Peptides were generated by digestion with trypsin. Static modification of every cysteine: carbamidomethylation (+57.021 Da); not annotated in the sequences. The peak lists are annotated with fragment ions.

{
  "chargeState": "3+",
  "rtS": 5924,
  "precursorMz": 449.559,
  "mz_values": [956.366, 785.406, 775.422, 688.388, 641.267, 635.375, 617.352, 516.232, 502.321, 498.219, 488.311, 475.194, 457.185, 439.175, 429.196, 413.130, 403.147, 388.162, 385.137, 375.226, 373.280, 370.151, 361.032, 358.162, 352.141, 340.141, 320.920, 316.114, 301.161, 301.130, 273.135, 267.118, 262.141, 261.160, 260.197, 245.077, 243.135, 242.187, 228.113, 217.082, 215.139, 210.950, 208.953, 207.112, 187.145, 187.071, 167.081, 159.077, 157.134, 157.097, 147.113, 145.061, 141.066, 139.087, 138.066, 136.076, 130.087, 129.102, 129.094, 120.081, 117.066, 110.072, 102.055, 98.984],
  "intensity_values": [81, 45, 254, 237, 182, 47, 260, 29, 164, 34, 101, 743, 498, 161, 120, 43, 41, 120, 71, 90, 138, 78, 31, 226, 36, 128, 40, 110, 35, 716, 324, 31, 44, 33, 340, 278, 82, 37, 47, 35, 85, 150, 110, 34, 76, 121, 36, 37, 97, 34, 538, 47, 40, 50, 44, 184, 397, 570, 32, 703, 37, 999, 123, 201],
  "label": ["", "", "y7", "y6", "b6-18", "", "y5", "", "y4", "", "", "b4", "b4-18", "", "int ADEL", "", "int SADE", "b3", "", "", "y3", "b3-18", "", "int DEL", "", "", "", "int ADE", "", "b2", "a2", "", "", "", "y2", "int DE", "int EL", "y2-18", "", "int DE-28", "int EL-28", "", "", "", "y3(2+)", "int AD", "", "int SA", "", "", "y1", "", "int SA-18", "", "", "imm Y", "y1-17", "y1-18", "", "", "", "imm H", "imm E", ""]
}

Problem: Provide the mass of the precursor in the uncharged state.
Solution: The calculation (m/z − 1.00728) × 3 returns 1345.655 Da.

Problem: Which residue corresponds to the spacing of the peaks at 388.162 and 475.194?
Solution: It works out to 87.032, which fits serine (S) (residue mass 87.032).

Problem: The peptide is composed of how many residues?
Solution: Residue count: 12.

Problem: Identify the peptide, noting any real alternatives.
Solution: HYSSPSADELLK (prob. 99%)

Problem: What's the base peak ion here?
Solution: Ion imm H is the peak at m/z 110.072: the immonium ion of histidine.

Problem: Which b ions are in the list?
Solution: b2, b3 and b4.

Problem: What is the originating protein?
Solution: Alginate lyase (B0X64_03130, A0A2A6YM26, Helicobacter pylori), residues 306 to 317; number of other genes with the same peptide: 19.